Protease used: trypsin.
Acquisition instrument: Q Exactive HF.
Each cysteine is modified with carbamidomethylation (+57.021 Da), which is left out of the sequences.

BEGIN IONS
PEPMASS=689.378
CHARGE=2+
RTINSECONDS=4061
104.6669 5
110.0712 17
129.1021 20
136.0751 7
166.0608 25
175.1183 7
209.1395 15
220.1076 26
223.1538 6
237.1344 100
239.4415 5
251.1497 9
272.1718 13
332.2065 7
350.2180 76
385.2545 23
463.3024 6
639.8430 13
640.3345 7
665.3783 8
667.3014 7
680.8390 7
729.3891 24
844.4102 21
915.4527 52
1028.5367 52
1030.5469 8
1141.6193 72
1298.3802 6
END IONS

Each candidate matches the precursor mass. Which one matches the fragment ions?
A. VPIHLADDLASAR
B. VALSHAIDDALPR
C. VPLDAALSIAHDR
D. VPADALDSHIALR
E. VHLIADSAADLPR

E

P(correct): 0.99
Explained peaks:
237.1344	b2
350.2180	b3
1141.6193	y11
1028.5367	y10
915.4527	y9
729.3891	y7
385.2545	y3
844.4102	y8
110.0712	imm. H
209.1395	a2
272.1718	y2
639.8430	y12++
251.1497	int HL
175.1183	y1
332.2065	b3-H2O
463.3024	b4
223.1538	int HL-CO